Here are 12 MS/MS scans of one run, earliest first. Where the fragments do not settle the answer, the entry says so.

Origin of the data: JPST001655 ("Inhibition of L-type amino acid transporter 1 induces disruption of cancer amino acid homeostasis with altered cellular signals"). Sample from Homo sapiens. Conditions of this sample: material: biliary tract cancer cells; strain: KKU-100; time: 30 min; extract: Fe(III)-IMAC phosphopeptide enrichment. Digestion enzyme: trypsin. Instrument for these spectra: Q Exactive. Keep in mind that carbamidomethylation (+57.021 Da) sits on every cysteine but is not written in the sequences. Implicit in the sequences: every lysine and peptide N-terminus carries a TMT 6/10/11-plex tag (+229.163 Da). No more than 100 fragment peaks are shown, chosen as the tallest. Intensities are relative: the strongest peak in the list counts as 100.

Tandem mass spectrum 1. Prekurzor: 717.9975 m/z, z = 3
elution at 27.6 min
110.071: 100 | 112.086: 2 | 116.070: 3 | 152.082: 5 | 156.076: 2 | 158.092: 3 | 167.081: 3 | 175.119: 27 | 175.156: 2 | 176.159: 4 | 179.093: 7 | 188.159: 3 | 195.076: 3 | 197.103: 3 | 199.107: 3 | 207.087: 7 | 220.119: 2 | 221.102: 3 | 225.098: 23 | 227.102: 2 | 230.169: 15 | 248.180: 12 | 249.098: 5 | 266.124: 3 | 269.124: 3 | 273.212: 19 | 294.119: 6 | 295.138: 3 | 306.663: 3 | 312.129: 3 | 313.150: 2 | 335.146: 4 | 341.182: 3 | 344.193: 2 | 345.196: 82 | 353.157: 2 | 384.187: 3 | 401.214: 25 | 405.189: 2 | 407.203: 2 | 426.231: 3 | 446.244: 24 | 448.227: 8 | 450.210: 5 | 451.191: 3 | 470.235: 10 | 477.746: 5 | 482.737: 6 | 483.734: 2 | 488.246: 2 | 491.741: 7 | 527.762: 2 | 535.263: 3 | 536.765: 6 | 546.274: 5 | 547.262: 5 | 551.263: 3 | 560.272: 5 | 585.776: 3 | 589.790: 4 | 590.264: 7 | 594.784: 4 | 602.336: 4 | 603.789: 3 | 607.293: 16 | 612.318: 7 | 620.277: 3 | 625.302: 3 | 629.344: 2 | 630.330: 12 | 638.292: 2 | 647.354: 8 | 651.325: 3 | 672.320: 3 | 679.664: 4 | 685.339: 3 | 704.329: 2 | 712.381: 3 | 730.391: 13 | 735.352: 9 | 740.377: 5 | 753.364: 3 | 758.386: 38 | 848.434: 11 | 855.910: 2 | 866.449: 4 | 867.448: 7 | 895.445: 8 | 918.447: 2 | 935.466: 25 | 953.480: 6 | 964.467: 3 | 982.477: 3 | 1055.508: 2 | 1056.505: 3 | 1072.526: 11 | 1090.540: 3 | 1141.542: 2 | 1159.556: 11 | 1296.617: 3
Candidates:
- N(deam)T(ph)PSQHSHSIQHSPER (fairly confident)
Mods: deamidation on N1 and phosphorylation on T2
Matched intensity: 62%
Order taken from the database: T2-S7, P14-E15
Matched peaks: imm H at 110.07 | imm R-NH3 at 112.09 | y1-NH3 at 158.09 | y1 at 175.12 | internal HS-CO at 197.10 | internal PE-CO at 199.11 | internal HS-H2O at 207.09 | internal HS at 225.10 | internal PE at 227.10 | whole tag at 230.17 | internal QH at 266.12 | internal SHS-H2O at 294.12 | internal PSQ-H2O at 295.14 | internal SHS at 312.13 | internal PSQ at 313.15 | internal SQH-H2O at 335.15 | b1 at 345.20 | internal SQH at 353.16 | y3-NH3 at 384.19 | y3 at 401.21 | internal PSQH at 450.21 | internal HSPE at 451.19 | y4-H2O at 470.24 | b7-H3PO4^2+ at 482.74 | y4 at 488.25 | y9-H2O^2+ at 536.77 | b8-H3PO4^2+ at 551.26 | b9-H3PO4^2+ at 594.78 | y5-H2O at 607.29 | b4-H3PO4 at 612.32 | y5 at 625.30 | b10-H3PO4^2+ at 651.33 | precursor-H3PO4^3+ at 685.34 | y6-H2O at 735.35 | b5-H3PO4 at 740.38 | y6 at 753.36 | y7-H2O at 848.43 | y7 at 866.45 | y8-H2O at 935.47 | y8 at 953.48 | b7-H3PO4 at 964.47 | y9-H2O at 1072.53 | y9 at 1090.54 | y10-H2O at 1159.56 | y11-H2O at 1296.62

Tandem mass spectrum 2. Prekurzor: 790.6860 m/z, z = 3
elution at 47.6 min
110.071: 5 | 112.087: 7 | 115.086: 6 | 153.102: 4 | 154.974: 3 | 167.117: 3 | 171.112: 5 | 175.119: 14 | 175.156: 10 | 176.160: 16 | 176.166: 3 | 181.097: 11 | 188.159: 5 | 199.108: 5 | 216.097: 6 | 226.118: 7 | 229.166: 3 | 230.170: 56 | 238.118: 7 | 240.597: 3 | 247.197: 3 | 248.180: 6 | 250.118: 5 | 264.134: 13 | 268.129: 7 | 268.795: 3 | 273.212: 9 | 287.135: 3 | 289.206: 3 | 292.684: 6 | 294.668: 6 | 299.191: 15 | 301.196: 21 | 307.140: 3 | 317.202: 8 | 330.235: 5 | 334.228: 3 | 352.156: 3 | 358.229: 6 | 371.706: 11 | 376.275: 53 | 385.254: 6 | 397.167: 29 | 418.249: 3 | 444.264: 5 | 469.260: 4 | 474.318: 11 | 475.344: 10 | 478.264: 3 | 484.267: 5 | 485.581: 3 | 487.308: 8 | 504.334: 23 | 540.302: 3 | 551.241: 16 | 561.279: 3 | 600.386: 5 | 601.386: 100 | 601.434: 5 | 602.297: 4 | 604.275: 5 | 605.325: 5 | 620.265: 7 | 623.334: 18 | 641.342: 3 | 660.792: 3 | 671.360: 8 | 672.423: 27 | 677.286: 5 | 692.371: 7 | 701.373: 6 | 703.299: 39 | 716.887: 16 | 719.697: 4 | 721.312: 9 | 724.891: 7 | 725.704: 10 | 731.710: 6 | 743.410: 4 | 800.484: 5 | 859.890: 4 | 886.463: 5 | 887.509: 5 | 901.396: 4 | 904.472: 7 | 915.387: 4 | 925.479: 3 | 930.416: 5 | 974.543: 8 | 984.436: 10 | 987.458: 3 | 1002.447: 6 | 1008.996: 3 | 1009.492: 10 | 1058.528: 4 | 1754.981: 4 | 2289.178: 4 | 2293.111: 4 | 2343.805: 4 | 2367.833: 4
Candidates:
- S(ph)PGST(ph)PTT(ph)PTSSQAPQK (tentative)
- S(ph)PGSTPT(ph)T(ph)PTSSQAPQK (doubtful)
- S(ph)PGSTPTT(ph)PT(ph)SSQAPQK (doubtful)
- S(ph)PGST(ph)PT(ph)TPTSSQAPQK (doubtful)
Positional isomers that this scan does not fully resolve.
Matched peaks (top candidate): whole tag at 230.17 | internal SQA at 287.14 | y3-NH3^2+ at 292.68 | y3^2+ at 301.20 | y1 at 376.28 | b1 at 397.17 | y6^2+ at 444.26 | y2-NH3 at 487.31 | y2 at 504.33 | b4-H3PO4 at 540.30 | b3 at 551.24 | y3 at 601.39 | b4-H2O at 620.27 | y4 at 672.42 | b5-H3PO4 at 721.31 | y5 at 800.48 | y6 at 887.51 | y14-H2O^2+ at 901.40 | y7 at 974.54

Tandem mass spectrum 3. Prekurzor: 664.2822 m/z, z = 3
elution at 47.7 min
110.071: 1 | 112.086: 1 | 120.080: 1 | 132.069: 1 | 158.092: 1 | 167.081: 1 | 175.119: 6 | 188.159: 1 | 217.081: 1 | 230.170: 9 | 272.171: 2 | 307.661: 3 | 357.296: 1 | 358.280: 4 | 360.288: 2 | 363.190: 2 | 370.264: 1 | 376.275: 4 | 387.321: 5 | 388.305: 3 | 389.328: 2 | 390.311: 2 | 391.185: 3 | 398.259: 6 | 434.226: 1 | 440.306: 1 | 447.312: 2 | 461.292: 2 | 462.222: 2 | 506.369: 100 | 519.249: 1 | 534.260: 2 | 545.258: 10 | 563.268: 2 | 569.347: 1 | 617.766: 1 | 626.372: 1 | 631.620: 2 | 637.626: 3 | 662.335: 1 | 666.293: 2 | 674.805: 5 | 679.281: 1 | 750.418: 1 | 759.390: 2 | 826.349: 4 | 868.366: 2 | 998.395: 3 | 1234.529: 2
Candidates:
- CAT(ph)PPRGDFCGGTER as its M+1 isotope (fairly confident)
Mods: phosphorylation on T3
Matched intensity: 17%
Order taken from the database: C1-T3, P4-R6, G7-D8, G11-E14
Matched peaks: imm R-NH3 at 112.09 | imm F at 120.08 | y1-NH3 at 158.09 | y1 at 175.12 | whole tag at 230.17 | y5 at 519.25 | y11-NH3^2+ at 617.77 | y12-NH3^2+ at 666.29 | y12^2+ at 674.81 | y6 at 679.28 | y7 at 826.35 | y9 at 998.40 | y11-NH3 at 1234.53

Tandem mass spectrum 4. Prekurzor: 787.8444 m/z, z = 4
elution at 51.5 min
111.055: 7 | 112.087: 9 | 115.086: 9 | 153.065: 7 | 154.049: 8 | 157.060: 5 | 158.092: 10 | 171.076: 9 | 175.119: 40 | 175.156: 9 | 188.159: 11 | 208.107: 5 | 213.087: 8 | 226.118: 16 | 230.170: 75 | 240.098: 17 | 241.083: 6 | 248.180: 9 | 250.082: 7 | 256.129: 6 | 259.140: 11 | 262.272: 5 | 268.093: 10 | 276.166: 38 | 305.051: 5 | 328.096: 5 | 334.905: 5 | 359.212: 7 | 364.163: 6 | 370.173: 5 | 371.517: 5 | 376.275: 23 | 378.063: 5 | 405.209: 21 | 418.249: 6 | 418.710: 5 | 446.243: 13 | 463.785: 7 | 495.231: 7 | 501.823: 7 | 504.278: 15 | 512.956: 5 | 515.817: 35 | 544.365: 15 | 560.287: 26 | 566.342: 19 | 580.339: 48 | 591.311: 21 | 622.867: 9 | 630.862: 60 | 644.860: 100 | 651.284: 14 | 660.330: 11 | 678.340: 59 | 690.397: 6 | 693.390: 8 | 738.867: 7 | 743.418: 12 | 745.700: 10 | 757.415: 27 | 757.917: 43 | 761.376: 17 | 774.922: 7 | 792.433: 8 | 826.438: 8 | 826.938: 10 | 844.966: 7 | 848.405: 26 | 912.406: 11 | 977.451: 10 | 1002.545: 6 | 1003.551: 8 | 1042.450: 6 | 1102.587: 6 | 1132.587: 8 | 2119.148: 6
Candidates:
- SENLKEEPQS(ph)S(ph)EEESM(ox)SSVETR as its M+2 isotope (leaning)
- SENLKEEPQSS(ph)EEES(ph)M(ox)SSVETR as its M+2 isotope (doubtful)
- SENLKEEPQS(ph)SEEES(ph)M(ox)SSVETR as its M+2 isotope (doubtful)
Positional isomers that this scan does not fully resolve.
Matched peaks (top candidate): imm R-NH3 at 112.09 | y1-NH3 at 158.09 | y1 at 175.12 | internal PQ at 226.12 | whole tag at 230.17 | y2-NH3 at 259.14 | y2 at 276.17 | y3 at 405.21 | a2 at 418.25 | b2 at 446.24 | y4 at 504.28 | b5^2+ at 515.82 | b3 at 560.29 | b6^2+ at 580.34 | y5 at 591.31 | b7^2+ at 644.86 | y6-H2O at 660.33 | y6 at 678.34 | b8^2+ at 693.39 | b9^2+ at 757.42 | b9^2+ 13C at 757.92 | y7-CH4SO at 761.38 | y8-CH4SO at 848.41 | y8 at 912.41 | y9-CH4SO at 977.45

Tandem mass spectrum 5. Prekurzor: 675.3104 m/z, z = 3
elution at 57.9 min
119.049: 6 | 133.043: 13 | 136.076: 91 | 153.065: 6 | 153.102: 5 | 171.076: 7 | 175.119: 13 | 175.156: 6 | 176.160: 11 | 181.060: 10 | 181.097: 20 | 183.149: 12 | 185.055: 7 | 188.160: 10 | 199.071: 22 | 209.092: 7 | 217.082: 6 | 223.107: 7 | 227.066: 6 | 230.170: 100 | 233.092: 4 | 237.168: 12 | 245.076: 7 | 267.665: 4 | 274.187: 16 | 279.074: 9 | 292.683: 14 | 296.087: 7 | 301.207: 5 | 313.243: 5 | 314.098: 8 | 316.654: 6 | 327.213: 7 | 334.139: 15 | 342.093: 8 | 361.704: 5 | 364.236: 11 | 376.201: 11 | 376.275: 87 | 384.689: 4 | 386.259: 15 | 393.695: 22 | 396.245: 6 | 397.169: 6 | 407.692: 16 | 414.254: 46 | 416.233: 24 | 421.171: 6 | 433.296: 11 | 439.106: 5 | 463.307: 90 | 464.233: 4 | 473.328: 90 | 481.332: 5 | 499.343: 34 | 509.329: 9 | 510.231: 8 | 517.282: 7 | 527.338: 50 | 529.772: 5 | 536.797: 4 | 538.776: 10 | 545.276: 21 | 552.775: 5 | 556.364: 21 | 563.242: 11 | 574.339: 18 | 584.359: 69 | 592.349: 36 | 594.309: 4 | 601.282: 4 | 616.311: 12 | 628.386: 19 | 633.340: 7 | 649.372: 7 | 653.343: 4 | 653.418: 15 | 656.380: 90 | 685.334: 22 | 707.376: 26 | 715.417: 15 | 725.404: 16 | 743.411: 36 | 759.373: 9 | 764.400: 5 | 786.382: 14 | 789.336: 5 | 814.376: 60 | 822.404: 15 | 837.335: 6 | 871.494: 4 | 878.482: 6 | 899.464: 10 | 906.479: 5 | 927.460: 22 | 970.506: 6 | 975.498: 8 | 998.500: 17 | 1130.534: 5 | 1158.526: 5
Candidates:
- PSIESYS(ph)EDDESK (confident)
Mods: phosphorylation on S7
Matched intensity: 47%
Order taken from the database: P1-S2, S7-E8
Matched peaks: imm Y at 136.08 | whole tag at 230.17 | y1 at 376.28 | a2 at 386.26 | b2-H2O at 396.25 | b2 at 414.25 | y2 at 463.31 | a3 at 499.34 | b3-H2O at 509.33 | b3 at 527.34 | y3-H2O at 574.34 | y3 at 592.35 | a4 at 628.39 | b4 at 656.38 | y4 at 707.38 | a5 at 715.42 | b5-H2O at 725.40 | b5 at 743.41 | y5 at 822.40 | a6 at 878.48 | b6 at 906.48 | b7-H3PO4 at 975.50

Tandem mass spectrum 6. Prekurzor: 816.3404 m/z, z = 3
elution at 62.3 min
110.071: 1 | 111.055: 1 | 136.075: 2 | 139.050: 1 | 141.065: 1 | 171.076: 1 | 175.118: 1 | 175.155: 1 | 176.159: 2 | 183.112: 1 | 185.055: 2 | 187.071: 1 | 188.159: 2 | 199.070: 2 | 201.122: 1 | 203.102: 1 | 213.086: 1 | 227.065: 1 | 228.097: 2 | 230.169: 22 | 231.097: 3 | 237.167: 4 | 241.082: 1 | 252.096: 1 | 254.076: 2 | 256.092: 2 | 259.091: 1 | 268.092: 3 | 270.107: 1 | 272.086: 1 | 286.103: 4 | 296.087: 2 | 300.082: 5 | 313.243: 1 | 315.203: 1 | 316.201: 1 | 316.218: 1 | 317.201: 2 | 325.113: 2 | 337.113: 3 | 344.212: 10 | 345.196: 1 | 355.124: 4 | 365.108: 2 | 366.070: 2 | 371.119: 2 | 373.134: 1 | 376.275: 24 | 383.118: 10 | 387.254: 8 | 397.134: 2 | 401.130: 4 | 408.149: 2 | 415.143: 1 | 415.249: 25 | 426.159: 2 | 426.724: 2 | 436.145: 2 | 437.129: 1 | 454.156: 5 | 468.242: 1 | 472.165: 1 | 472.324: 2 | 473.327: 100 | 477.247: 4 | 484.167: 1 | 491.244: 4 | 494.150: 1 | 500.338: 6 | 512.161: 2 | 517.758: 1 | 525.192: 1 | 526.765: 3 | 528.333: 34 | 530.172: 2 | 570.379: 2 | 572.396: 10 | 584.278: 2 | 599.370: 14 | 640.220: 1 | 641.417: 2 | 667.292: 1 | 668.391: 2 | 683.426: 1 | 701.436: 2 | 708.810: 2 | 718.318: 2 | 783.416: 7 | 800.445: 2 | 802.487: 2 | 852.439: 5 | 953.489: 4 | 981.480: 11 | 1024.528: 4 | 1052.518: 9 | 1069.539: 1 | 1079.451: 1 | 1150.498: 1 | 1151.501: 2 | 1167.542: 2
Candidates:
- NAIAS(ph)DS(ph)EADS(ph)DTEVPK (fairly confident)
Mods: phosphorylation on S5, phosphorylation on S7 and phosphorylation on S11
Matched intensity: 62%
Order taken from the database: S5-D12
Matched peaks: internal AD at 187.07 | internal TE-CO at 203.10 | internal TE-H2O at 213.09 | whole tag at 230.17 | internal TE at 231.10 | y2^2+ at 237.17 | a1 at 316.22 | b1 at 344.21 | y1 at 376.28 | a2 at 387.25 | b2 at 415.25 | y2 at 473.33 | a3 at 500.34 | b3 at 528.33 | y3 at 572.40 | b4 at 599.37 | b5-H3PO4 at 668.39 | y4-H2O at 683.43 | y4 at 701.44 | b6-H3PO4 at 783.42 | y5 at 802.49 | b8-H3PO4 at 1079.45 | b9-H3PO4 at 1150.50 | b9-H3PO4 13C at 1151.50

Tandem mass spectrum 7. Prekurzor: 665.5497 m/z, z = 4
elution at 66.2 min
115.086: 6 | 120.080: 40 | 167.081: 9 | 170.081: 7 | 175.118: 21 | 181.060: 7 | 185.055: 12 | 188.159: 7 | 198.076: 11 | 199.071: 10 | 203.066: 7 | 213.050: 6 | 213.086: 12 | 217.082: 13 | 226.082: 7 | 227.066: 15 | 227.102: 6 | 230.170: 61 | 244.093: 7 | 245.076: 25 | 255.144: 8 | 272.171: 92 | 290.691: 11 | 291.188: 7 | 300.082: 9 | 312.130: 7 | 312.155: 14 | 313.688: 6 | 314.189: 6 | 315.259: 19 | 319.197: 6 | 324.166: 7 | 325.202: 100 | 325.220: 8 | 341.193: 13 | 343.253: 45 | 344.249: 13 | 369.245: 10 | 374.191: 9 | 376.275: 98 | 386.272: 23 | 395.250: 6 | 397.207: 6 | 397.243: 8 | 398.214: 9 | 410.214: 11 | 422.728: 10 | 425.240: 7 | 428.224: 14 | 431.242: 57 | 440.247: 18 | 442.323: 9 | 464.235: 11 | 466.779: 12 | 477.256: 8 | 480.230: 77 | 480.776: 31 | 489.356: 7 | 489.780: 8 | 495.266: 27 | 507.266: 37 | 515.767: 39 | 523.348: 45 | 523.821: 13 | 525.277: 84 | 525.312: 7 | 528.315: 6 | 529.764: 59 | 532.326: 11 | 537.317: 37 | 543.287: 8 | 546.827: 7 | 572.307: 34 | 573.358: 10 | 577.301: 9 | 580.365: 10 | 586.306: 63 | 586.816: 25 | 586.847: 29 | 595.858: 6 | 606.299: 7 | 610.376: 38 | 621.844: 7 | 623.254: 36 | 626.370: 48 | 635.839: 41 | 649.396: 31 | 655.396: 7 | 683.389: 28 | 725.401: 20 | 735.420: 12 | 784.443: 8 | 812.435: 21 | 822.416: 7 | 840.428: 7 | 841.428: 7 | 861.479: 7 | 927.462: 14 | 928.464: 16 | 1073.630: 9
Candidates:
- RPPS(ph)PDVIVLS(ph)DNEQPSS(ph)PR (fairly confident)
Mods: phosphorylation on S4, phosphorylation on S11 and phosphorylation on S18
Matched intensity: 48%
Order taken from the database: P5-D6, L10-Q15, P16-S18
Matched peaks: y1 at 175.12 | internal PD at 213.09 | internal NE-H2O at 226.08 | whole tag at 230.17 | internal NE at 244.09 | y2-NH3 at 255.14 | y2 at 272.17 | b3^2+ at 290.69 | y5^2+ at 312.13 | internal PDV at 312.16 | b4-H3PO4^2+ at 325.20 | y3-H3PO4 at 341.19 | b4^2+ at 374.19 | b1 at 386.27 | internal PDVI at 425.24 | y4-H3PO4 at 428.22 | b6-H3PO4^2+ at 431.24 | b6^2+ at 480.23 | b7-H3PO4^2+ at 480.78 | y5-H3PO4 at 525.28 | b7^2+ at 529.76 | b8-H3PO4^2+ at 537.32 | b8-H2O^2+ at 577.30 | b8^2+ at 586.31 | b9-H3PO4^2+ at 586.85 | y5 at 623.25 | b9^2+ at 635.84 | b4-H3PO4 at 649.40 | b13-H3PO4^2+ at 841.43 | b6-H3PO4 at 861.48 | b8-H3PO4 at 1073.63

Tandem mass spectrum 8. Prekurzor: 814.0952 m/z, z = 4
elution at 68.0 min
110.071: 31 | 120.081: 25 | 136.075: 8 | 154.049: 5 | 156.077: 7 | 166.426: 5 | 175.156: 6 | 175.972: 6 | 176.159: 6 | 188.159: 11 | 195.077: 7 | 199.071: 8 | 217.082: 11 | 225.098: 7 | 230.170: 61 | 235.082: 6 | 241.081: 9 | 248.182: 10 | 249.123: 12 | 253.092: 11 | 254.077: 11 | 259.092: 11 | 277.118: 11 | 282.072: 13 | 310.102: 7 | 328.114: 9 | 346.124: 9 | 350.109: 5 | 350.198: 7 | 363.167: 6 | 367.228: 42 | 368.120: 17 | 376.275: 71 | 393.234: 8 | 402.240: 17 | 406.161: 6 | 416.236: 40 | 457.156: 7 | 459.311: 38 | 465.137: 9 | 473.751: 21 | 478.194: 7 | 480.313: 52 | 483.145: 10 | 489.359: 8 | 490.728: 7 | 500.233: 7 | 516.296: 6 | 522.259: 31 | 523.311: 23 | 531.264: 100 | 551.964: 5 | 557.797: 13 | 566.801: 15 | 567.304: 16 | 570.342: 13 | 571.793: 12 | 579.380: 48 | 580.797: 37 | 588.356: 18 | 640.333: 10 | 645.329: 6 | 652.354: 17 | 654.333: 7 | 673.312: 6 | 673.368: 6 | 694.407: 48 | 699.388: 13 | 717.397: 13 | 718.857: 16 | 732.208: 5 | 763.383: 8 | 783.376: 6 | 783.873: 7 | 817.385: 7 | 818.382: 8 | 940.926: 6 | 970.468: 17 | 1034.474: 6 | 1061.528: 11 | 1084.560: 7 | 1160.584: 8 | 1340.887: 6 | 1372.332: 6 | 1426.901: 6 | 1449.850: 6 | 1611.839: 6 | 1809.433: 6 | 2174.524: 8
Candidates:
- HIVN(deam)HDDVFEES(ph)EELS(ph)SDEEM(ox)K (fairly confident)
Mods: deamidation on N4, phosphorylation on S12, phosphorylation on S16 and oxidation on M21
Matched intensity: 67%
Order taken from the database: S12-E19
Matched peaks: imm H at 110.07 | imm F at 120.08 | internal N(deam)H-CO at 225.10 | whole tag at 230.17 | internal EE-H2O at 241.08 | internal FE-CO at 249.12 | internal N(deam)H at 253.09 | internal EE at 259.09 | internal FE at 277.12 | b1 at 367.23 | internal N(deam)HD at 368.12 | y1 at 376.28 | internal FEE at 406.16 | b5^2+ at 416.24 | y2-CH4SO at 459.31 | b6^2+ at 473.75 | b2 at 480.31 | internal N(deam)HDD at 483.15 | b7-H2O^2+ at 522.26 | y2 at 523.31 | b7^2+ at 531.26 | b8-H2O^2+ at 571.79 | b3 at 579.38 | b8^2+ at 580.80 | y3-CH4SO at 588.36 | b9-H2O^2+ at 645.33 | y3 at 652.35 | b9^2+ at 654.33 | b4 at 694.41 | y4-CH4SO at 717.40 | b10^2+ at 718.86 | y4-H2O at 763.38 | b11^2+ at 783.38 | b11^2+ 13C at 783.87 | b7 at 1061.53 | b8 at 1160.58

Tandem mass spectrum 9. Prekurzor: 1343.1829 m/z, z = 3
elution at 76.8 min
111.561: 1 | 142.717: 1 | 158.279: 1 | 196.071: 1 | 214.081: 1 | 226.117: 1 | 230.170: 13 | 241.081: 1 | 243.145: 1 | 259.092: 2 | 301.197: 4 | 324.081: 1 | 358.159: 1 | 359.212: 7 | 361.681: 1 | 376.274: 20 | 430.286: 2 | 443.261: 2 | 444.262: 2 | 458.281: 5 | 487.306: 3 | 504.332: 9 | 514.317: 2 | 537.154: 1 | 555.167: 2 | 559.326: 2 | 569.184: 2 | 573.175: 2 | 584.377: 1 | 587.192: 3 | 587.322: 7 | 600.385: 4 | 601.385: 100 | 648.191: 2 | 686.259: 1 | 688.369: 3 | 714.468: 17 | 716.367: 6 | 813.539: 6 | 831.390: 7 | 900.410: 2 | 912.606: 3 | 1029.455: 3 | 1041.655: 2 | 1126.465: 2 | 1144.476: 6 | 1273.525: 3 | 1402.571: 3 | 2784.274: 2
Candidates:
- EVEEDS(ph)EDEEM(ox)SEDEEDDS(ph)S(ph)GEEVVIPQK (doubtful)
- EVEEDS(ph)EDEEM(ox)S(ph)EDEEDDSS(ph)GEEVVIPQK (doubtful)
- EVEEDS(ph)EDEEM(ox)S(ph)EDEEDDS(ph)SGEEVVIPQK (doubtful)
Positional isomers that this scan does not fully resolve.
Matched peaks (top candidate): internal PQ at 226.12 | whole tag at 230.17 | internal EE-H2O at 241.08 | internal EE at 259.09 | y3^2+ at 301.20 | internal VEE at 358.16 | b1 at 359.21 | y1 at 376.27 | a2 at 430.29 | b2 at 458.28 | y2-NH3 at 487.31 | y2 at 504.33 | a3 at 559.33 | b3 at 587.32 | y3 at 601.39 | a4 at 688.37 | y4 at 714.47 | b4 at 716.37 | y5 at 813.54 | b5 at 831.39 | b6-H3PO4 at 900.41 | y6 at 912.61 | b7-H3PO4 at 1029.46 | y7 at 1041.66 | b8-H3PO4 at 1144.48 | b9-H3PO4 at 1273.53 | b10-H3PO4 at 1402.57

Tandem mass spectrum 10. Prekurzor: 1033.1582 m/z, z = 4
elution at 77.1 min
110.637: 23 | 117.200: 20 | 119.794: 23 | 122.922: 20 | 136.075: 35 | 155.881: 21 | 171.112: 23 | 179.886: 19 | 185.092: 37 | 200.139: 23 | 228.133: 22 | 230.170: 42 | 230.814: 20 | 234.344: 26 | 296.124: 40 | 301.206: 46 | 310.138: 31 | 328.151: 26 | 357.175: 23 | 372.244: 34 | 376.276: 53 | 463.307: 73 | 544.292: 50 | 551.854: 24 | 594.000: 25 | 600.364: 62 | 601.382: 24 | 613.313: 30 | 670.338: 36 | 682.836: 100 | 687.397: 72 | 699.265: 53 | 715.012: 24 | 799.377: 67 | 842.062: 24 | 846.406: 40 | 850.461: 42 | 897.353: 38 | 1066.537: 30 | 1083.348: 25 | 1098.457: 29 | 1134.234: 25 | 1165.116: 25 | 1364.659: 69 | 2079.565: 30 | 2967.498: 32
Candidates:
- AAGDS(ph)GEDS(ph)DDS(ph)DYENLIDPTEPSNSEYSHSK (tentative)
- AAGDS(ph)GEDS(ph)DDSDY(ph)ENLIDPTEPSNSEYSHSK (doubtful)
- AAGDS(ph)GEDSDDS(ph)DY(ph)ENLIDPTEPSNSEYSHSK (doubtful)
Positional isomers that this scan does not fully resolve.
Matched peaks (top candidate): imm Y at 136.08 | internal PS at 185.09 | internal NL-CO at 200.14 | internal NL at 228.13 | whole tag at 230.17 | b1 at 301.21 | internal PTE-H2O at 310.14 | internal PTE at 328.15 | internal ENL at 357.18 | b2 at 372.24 | y1 at 376.28 | y2 at 463.31 | b4 at 544.29 | y3 at 600.36 | b5-H3PO4 at 613.31 | b6-H3PO4 at 670.34 | y10^2+ at 682.84 | y4 at 687.40 | b7-H3PO4 at 799.38 | y13^2+ at 846.41 | y5 at 850.46 | b7 at 897.35 | y7 at 1066.54 | y10 at 1364.66

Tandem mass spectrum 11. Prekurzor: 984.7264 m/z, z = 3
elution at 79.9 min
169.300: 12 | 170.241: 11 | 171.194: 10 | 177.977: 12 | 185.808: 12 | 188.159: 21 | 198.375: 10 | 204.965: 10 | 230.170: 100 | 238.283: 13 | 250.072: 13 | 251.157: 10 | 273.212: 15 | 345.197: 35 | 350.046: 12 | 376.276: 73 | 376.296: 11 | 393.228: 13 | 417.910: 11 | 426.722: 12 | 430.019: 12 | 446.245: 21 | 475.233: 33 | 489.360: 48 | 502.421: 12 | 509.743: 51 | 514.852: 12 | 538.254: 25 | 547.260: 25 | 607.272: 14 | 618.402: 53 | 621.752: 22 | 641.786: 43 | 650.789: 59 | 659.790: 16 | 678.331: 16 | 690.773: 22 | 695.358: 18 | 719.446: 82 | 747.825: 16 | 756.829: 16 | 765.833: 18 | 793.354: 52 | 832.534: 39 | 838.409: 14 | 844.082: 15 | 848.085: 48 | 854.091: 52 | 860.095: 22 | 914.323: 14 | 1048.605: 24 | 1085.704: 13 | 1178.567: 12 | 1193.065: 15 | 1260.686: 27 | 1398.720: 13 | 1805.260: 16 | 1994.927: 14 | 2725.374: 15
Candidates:
- DTYS(ph)DRSGS(ph)S(ph)S(ph)PDSEITELK (leaning)
- DTYS(ph)DRS(ph)GSS(ph)S(ph)PDSEITELK (doubtful)
- DTYS(ph)DRS(ph)GS(ph)SS(ph)PDSEITELK (doubtful)
Positional isomers that this scan does not fully resolve.
Matched peaks (top candidate): whole tag at 230.17 | b1 at 345.20 | y1 at 376.28 | b2 at 446.25 | b6-H3PO4^2+ at 475.23 | y2 at 489.36 | b8-H3PO4^2+ at 547.26 | y3 at 618.40 | b4-H3PO4 at 678.33 | y4 at 719.45 | b5-H3PO4 at 793.35 | y5 at 832.53 | y7 at 1048.61 | y9 at 1260.69

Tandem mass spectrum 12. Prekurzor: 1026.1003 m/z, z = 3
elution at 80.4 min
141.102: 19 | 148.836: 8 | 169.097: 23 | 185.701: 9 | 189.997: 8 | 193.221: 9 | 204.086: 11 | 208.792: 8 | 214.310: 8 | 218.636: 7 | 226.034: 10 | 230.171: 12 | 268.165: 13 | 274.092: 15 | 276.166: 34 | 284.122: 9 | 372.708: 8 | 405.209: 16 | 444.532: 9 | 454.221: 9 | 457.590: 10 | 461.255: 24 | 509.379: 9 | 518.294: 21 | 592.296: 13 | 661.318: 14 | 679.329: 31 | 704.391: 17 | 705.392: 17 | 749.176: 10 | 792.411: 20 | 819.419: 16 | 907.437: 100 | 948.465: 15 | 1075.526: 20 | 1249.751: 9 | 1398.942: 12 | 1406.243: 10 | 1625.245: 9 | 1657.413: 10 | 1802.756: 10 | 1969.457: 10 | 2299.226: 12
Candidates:
- SGSM(ox)S(ph)LDPAVADGSES(ph)ETEDSVLETR as its M+2 isotope (doubtful)
- SGSM(ox)S(ph)LDPAVADGSESET(ph)EDSVLETR as its M+2 isotope (doubtful)
- SGSM(ox)S(ph)LDPAVADGS(ph)ESETEDSVLETR as its M+2 isotope (doubtful)
- SGSM(ox)SLDPAVADGSES(ph)ET(ph)EDSVLETR as its M+2 isotope (doubtful)
Positional isomers that this scan does not fully resolve.
Matched peaks (top candidate): whole tag at 230.17 | internal PAV at 268.17 | y2 at 276.17 | internal DPA at 284.12 | y3 at 405.21 | b3 at 461.26 | y4 at 518.29 | y6 at 704.39 | y6 13C at 705.39 | y7 at 819.42 | y8 at 948.47